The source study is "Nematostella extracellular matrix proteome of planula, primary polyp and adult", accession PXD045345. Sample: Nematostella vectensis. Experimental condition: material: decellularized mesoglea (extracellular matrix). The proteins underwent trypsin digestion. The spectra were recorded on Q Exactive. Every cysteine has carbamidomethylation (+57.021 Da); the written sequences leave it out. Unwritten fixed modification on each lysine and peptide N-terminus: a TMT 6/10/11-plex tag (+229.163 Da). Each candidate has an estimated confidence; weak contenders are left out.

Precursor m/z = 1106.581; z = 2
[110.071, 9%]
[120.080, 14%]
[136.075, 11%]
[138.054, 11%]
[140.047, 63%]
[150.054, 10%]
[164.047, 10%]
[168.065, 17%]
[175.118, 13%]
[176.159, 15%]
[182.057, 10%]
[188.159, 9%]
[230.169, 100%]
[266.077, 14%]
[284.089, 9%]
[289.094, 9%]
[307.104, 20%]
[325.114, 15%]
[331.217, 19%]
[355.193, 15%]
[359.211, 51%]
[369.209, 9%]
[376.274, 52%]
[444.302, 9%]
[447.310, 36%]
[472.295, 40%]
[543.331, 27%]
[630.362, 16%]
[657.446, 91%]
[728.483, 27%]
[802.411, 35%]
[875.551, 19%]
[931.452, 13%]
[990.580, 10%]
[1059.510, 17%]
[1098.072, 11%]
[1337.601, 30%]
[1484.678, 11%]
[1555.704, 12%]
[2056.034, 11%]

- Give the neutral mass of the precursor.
  A neutral mass of 2211.147 Da follows from (m/z − 1.00728) × 2.

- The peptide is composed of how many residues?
  It contains 16 residues.

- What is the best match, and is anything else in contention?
  #1 ELASGDEQYDFAPLAK [99%]

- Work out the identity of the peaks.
  imm F at 120.08; imm Y at 136.08; intact tag at 230.17; a1 at 331.22; b1 at 359.21; y1 at 376.27; a2 at 444.30; y2 at 447.31; b2 at 472.30; b3 at 543.33; b4 at 630.36; y4 at 657.45; y5 at 728.48; b6 at 802.41; y6 at 875.55; b7 at 931.45; y7 at 990.58; b8 at 1059.51; precursor-NH3²⁺ at 1098.07; b10 at 1337.60; b11 at 1484.68; b12 at 1555.70

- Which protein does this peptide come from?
  MRH domain-containing protein (NEMVEDRAFT_v1g200061, A7RPB2), residues 1425 to 1440.